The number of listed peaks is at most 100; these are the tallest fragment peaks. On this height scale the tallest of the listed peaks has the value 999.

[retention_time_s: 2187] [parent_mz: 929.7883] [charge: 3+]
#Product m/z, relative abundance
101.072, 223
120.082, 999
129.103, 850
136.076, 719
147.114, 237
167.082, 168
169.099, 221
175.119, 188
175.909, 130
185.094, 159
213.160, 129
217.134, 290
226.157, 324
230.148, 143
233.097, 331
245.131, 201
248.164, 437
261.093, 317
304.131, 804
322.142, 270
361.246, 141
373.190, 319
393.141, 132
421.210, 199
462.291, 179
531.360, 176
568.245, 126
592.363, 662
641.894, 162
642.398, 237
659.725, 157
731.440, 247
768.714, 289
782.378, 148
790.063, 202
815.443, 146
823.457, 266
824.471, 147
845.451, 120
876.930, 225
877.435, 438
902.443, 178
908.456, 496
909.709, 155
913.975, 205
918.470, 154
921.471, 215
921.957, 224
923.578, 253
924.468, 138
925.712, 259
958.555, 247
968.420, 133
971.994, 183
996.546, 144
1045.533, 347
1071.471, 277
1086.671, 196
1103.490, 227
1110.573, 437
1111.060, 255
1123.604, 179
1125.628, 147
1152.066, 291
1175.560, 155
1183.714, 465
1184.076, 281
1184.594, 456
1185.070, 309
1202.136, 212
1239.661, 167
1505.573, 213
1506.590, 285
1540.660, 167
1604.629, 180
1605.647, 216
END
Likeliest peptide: GTYVM(ox)MFDHYEDVPKNIAEGIITK 98%
Modifications: oxidation on M5; Elemental formula: C125H191N29O39S2; Explained intensity: 46%; Bonds covered: 14 of 23; Source protein: Elongation factor G (fusA, A0A8S0W1Y7); Location: 665-688; Species: Acididesulfobacillus acetoxydans; Neutral mass: 2786.343 Da; Order not fixed by the main ion series: G1-Y3, M6-D8, Y10-D12, N16-I17, A18-E19, G20-I21
Marked peaks: {"120.082": "F immonium", "129.103": "y1-H2O", "136.076": "Y immonium", "147.114": "y1", "230.148": "y2-H2O", "248.164": "y2", "304.131": "b3-H2O", "322.142": "b3", "361.246": "y3", "421.210": "b4", "531.360": "y5", "568.245": "b5", "592.363": "y11++", "641.894": "y12++", "642.398": "y12++ 13C", "731.440": "y7", "845.451": "y15++", "908.456": "prec-CH4SO+++", "913.975": "y16++", "958.555": "y9", "1086.671": "y10", "1110.573": "y19++", "1175.560": "y20-NH3++", "1183.714": "y11", "1184.076": "y20++", "1505.573": "b12", "1604.629": "b13"}

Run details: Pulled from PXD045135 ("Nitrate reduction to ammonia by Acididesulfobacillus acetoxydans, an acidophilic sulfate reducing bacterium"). The sample under study is from Acididesulfobacillus acetoxydans. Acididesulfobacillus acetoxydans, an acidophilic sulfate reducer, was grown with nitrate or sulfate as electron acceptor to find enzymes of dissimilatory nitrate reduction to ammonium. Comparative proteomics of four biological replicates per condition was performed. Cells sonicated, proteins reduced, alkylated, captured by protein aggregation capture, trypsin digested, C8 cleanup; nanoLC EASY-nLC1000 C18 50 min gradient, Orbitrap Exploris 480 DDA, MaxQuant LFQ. Experimental condition: strain: DSM 29876; material: cells; medium: anoxic basal medium with glycerol and yeast extract; time: mid-exponential phase; treatment: sulfate as electron acceptor (20 mM sulfate). The digesting enzyme was trypsin. Which instrument and fragmentation? Orbitrap Exploris 480 and HCD.